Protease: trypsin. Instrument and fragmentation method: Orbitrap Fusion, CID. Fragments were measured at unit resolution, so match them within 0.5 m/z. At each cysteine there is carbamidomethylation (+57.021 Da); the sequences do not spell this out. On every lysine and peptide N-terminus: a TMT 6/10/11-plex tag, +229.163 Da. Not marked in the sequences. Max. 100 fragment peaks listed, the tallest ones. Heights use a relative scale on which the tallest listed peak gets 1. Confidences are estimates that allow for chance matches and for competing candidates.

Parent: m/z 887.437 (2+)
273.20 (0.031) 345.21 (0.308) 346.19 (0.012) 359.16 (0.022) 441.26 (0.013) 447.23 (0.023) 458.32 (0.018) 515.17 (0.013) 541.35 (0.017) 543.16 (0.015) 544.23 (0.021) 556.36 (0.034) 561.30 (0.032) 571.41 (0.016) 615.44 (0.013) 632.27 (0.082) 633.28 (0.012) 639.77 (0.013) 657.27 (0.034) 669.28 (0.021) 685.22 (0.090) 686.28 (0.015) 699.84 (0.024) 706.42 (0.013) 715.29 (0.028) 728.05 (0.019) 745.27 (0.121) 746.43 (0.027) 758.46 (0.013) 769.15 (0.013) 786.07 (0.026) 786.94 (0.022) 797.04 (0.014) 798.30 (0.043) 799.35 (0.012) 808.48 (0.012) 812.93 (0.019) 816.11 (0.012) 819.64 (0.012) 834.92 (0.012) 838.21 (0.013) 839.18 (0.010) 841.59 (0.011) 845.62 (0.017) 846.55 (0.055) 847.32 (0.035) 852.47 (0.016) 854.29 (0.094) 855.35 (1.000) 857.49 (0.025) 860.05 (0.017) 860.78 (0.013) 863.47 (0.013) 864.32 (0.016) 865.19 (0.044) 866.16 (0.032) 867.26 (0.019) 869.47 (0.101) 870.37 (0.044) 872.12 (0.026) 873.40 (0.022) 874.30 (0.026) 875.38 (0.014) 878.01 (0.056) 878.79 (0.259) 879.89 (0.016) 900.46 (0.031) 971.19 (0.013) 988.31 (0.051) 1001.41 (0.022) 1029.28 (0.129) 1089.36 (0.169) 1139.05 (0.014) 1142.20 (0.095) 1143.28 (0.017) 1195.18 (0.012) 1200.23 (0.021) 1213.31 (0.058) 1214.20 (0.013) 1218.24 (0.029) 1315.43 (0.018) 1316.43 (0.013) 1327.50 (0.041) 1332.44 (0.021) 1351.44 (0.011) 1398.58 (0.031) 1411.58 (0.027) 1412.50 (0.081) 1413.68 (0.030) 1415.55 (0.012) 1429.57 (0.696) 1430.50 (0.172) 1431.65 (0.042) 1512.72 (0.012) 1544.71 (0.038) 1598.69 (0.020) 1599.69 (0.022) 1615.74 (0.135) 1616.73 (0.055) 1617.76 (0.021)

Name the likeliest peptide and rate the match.
DPNETNEIANANSR
How sure: 99%

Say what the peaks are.
447.23 [y4]; 561.30 [y5]; 632.27 [y6]; 745.27 [y7]; 874.30 [y8]; 988.31 [y9]; 1089.36 [y10]; 1332.44 [y12]; 1429.57 [y13]; 715.29 [y13++]; 345.21 [b1]; 685.22 [b4]; 1029.28 [b7]; 1327.50 [b10]; 1398.58 [b11]; 1599.69 [b13]; 1411.58 [y13-H2O]; 1412.50 [y13-NH3]; 657.27 [a4]; 1001.41 [a7]; 633.28 [y6 13C]; 686.28 [b4 13C]; 746.43 [y7 13C]; 875.38 [y8 13C]; 1413.68 [y13-NH3 13C]; 1430.50 [y13 13C]

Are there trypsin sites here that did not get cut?
Missed sites: 0.

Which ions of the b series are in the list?
b1, b4, b7, b10, b11 and b13.

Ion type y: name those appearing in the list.
y4, y5, y6, y7, y8, y9, y10, y12 and y13.

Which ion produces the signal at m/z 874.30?
The signal at m/z 874.30 is annotated y8: the last 8 residues (EIANANSR), charge 1+.